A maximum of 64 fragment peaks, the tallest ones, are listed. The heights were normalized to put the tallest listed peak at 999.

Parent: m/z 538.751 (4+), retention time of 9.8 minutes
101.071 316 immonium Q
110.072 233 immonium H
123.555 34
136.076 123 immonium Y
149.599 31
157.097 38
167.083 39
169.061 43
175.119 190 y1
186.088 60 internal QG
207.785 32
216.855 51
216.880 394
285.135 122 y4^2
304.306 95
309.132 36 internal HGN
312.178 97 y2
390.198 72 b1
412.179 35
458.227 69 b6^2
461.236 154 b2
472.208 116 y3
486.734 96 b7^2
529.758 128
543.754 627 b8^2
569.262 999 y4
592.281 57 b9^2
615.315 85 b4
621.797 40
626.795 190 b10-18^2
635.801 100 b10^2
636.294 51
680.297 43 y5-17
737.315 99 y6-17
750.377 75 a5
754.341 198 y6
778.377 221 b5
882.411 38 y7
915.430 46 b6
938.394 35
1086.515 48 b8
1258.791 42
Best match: [+229.1629]-C[+57.0215]APGYHGNPSQGQPC[+57.0215]HR (confidence 0.99)
Modifications: a TMT 6/10/11-plex tag on the N-terminus, carbamidomethylation on C1 and carbamidomethylation on C15
Calculated mass: 2150.9690 Da
Explained intensity: 81%
Bond coverage: 14 of 16
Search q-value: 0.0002
Protein: Heparan sulfate proteoglycan 2 (Hspg2, F1LTJ5)
Taxon: Rattus norvegicus
Neutral mass: 2150.975 Da
Stretches of unproven order: P3-G4, G12-Q13

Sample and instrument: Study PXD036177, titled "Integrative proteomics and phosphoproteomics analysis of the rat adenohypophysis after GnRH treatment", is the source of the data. The sample is from Rattus norvegicus. Sample details: material: adenohypophysis; multiplexed conditions: negative control and GnRH (gonadorelin) treated. The digestion used trypsin. Spectra were recorded on Q Exactive HF using HCD fragmentation.